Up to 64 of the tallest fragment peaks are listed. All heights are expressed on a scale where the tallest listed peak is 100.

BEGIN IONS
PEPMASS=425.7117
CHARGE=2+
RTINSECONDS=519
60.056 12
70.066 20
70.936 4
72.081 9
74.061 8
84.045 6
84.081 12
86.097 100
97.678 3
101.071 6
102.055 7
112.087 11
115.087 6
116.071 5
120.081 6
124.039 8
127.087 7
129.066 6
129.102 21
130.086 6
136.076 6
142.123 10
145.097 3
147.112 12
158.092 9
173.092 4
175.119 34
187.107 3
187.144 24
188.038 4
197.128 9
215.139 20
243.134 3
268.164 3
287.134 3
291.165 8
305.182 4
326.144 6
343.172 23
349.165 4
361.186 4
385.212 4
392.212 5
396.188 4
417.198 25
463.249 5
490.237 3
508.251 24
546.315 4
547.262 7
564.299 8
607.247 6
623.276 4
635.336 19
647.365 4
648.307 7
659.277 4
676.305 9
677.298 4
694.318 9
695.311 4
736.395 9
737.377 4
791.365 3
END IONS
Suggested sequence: RADFGER
Probability: 0.50
Close rivals: RAFDGER (confidence 0.25); none of these (confidence 0.25)
These differ by one swap of neighbours.
Measured neutral mass: 849.409 Da
Matched peaks (first sequence):
* 84.05 = imm. E-H2O
* 102.06 = imm. E
* 112.09 = imm. R-NH3
* 120.08 = imm. F
* 158.09 = y1-NH3
* 175.12 = y1
* 287.13 = y2-NH3
* 326.14 = b3-NH3
* 343.17 = b3
* 361.19 = y3
* 417.20 = prec-NH3²⁺
* 490.24 = b4
* 508.25 = y4
* 547.26 = b5
* 623.28 = y5
* 648.31 = a6
* 659.28 = b6-NH3
* 676.31 = b6
* 694.32 = y6

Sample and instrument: Origin (species): Homo sapiens. The sample: material: dental calculus (archaeological). The protease used was trypsin. Instrument = Q Exactive Plus; fragmentation = HCD.